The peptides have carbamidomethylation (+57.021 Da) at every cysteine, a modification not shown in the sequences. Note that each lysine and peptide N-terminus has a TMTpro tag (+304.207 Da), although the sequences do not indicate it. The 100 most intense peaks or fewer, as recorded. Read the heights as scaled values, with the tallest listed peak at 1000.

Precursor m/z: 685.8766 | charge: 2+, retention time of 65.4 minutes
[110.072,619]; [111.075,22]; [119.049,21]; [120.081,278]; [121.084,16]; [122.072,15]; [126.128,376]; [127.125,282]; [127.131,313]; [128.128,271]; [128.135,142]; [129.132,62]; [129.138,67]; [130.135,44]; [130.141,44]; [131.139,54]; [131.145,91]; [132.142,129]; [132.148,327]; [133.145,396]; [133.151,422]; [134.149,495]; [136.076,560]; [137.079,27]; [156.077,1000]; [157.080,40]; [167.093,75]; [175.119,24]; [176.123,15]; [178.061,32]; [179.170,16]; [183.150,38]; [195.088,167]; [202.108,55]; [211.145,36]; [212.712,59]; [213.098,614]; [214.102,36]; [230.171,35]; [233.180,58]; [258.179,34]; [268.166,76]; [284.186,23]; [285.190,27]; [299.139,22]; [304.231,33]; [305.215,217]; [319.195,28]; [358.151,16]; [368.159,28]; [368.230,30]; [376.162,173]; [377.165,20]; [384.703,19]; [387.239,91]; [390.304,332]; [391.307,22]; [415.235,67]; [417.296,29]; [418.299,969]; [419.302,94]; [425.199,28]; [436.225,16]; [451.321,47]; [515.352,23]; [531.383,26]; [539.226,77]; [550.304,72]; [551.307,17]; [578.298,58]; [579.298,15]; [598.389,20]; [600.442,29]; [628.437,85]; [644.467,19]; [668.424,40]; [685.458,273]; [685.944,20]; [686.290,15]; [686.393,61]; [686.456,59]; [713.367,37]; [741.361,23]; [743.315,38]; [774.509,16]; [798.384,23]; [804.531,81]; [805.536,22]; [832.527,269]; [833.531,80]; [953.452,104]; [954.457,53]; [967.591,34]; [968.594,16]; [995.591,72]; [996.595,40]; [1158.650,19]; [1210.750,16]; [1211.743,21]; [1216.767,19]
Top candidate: IPLGFYYGH
Estimated confidence: near certain
Runners-up: none
PTMs: only the fixed ones; Matched intensity: 86%; Bond coverage: 7 of 8; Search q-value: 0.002; Protein: Dual E2 ubiquitin-conjugating enzyme/E3 ubiquitin-protein ligase BIRC6 (BIRC6, Q9NR09); Residues: 1873-1881; Order taken from the database: G4-F5
Assigned peaks:
156.08 y1
418.30 b1
110.07 imm H
213.10 y2
136.08 imm Y
134.15 tag reporter
133.15 tag reporter
133.15 tag reporter
126.13 tag reporter
390.30 a1
132.15 tag reporter
127.13 tag reporter
127.13 tag reporter
120.08 imm F
128.13 tag reporter
832.53 b5
305.22 cleaved tag
376.16 y3
195.09 y2-H2O
128.14 tag reporter
132.14 tag reporter
953.45 y8
419.30 b1 isotope
131.15 tag reporter
628.44 b3
804.53 a5
833.53 b5 isotope
539.23 y4
268.17 internal-PLG
995.59 b6
415.24 internal-PLGF
129.14 tag reporter
129.13 tag reporter
578.30 internal-PLGFY
131.14 tag reporter
954.46 y8 isotope
130.14 tag reporter
130.14 tag reporter
157.08 y1 isotope
996.60 b6 isotope
183.15 internal-PL-CO
743.32 y6
214.10 y2 isotope
211.15 internal-PL
967.59 a6
600.44 a3
368.16 internal-GFY
137.08 imm Y isotope
515.35 b2
741.36 internal-PLGFYY
391.31 a1 isotope
111.08 imm H isotope
805.54 a5 isotope
377.17 y3 isotope
1158.65 b7
121.08 imm F isotope
358.15 y3-H2O
968.59 a6 isotope
579.30 internal-PLGFY isotope

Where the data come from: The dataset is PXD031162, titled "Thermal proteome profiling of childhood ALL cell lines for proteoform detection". The biological material was derived from Homo sapiens. The sample: material: cells; health: childhood B cell precursor acute lymphoblastic leukemia; extract: soluble protein after heat treatment; fraction: 55. Enzyme used for proteolysis: trypsin. Instrument: Q Exactive HF (fragmentation by HCD).